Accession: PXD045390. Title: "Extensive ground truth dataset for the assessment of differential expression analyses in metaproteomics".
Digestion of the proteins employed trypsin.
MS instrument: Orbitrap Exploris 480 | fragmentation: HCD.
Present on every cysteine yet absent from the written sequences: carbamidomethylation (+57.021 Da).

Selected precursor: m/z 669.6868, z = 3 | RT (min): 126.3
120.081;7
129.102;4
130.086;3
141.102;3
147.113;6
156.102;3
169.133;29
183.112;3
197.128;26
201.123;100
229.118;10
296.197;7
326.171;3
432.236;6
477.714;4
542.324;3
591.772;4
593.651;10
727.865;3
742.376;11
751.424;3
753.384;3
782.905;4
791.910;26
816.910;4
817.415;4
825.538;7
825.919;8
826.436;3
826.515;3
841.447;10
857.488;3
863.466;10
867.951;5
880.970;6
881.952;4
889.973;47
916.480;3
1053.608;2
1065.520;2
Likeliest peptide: unassigned
Precursor neutral mass: 2006.039 Da